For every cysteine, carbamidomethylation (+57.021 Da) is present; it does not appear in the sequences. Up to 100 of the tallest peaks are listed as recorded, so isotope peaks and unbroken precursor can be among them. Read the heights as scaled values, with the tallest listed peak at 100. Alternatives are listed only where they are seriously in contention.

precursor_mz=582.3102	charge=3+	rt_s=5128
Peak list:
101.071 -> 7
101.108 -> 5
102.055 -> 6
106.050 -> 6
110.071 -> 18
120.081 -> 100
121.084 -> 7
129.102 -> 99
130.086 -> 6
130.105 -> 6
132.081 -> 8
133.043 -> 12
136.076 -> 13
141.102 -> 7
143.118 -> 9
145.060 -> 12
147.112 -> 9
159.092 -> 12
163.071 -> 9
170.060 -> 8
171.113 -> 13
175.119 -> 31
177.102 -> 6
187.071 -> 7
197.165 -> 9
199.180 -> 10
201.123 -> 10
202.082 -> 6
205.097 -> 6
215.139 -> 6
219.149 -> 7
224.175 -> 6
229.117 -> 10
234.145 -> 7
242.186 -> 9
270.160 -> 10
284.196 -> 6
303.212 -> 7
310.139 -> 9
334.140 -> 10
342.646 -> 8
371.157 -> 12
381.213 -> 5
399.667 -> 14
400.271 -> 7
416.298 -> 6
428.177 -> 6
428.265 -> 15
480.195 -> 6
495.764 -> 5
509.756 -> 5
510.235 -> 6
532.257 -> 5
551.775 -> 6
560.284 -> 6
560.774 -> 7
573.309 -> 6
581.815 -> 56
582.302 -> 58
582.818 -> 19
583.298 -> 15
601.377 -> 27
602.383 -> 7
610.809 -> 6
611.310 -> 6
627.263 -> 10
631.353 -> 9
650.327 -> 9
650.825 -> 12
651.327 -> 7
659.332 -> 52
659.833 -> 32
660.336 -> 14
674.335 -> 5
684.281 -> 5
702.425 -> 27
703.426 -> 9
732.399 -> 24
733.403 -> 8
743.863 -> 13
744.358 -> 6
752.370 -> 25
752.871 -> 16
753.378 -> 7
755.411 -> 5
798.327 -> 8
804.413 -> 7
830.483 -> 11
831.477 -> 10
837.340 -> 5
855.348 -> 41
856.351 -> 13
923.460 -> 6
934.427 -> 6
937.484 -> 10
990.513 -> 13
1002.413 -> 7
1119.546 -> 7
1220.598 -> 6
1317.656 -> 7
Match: KIWPTECQTGQLKR
Confidence in the match: high
Runners-up: none in contention
Molecular formula: C76H125N23O22S | Mass error: -0.1 ppm | Explained intensity: 35% | Cleavages seen: 11 of 13 | Source protein: Cilia- and flagella-associated protein 52 (CFAP52, Q8N1V2) | Location: 193-206 | Species: Homo sapiens
Fragment ions: 101.071 imm. Q; 101.108 a1; 102.055 imm. E; 133.043 imm. C(cam); 159.092 imm. W; 175.119 y1; 224.175 b2-18; 242.186 b2; 303.212 y2; 400.271 a3; 416.298 y3; 428.265 b3; 495.764 y8^2; 560.284 y9^2; 601.377 y5; 602.383 y5 iso1; 610.809 y10^2; 611.310 y10^2 iso1; 650.327 y11-18^2; 650.825 y11-17^2; 651.327 y11-17^2 iso1; 659.332 y11^2; 659.833 y11^2 iso1; 660.336 y11^2 iso2; 702.425 y6; 703.426 y6 iso1; 743.863 y12-17^2; 744.358 y12-17^2 iso1; 752.370 y12^2; 752.871 y12^2 iso1; 753.378 y12^2 iso2; 755.411 b6; 830.483 y7; 990.513 y8; 1119.546 y9; 1220.598 y10; 1317.656 y11

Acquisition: Sample organism: Homo sapiens. Sample conditions: material: ejaculated spermatozoa. Protease used: trypsin. Fragmentation method: HCD.